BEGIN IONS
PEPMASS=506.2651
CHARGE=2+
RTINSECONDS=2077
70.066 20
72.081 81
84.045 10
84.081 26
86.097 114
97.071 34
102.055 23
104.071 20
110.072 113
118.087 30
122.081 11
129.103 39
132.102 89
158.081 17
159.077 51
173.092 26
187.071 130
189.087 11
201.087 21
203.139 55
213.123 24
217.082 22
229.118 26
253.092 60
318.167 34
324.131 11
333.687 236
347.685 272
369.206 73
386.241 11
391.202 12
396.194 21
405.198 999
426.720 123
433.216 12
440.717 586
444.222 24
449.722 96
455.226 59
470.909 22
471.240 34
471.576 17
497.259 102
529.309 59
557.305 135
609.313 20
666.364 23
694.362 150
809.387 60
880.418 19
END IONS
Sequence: AERSLHDAL
Probability: 0.50
Other possibilities: AERSIHDAL, probability 0.50
Observed mass: 1010.516 Da
Peak assignments (first sequence):
mz,ion
84.045,immonium E-H2O
86.097,immonium L/I
102.055,immonium E
110.072,immonium H
132.102,y1+
159.077,internal-DA-CO
173.092,a2+
187.071,internal-DA
201.087,b2+
203.139,y2+
253.092,internal-HD
318.167,y3+
324.131,internal-HDA
347.685,b6++
396.194,b7-H2O++
405.198,b7++
440.717,b8++
444.222,b4+
455.226,y4+
497.259,precursor-H2O++
529.309,a5+
557.305,b5+
666.364,a6+
694.362,b6+
809.387,b7+

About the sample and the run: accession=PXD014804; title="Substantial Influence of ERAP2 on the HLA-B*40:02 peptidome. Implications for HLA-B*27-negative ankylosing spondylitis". Sampled organism(s): Homo sapiens. Conditions of this sample: strain: HMy2.C1R transfected with HLA-B*40:02; material: B lymphoblastoid cells; extract: HLA class I-bound peptides (W6/32 immunoaffinity, acid elution). The peptides were not produced by a protease digestion step. How were the spectra acquired? On Q Exactive, using HCD.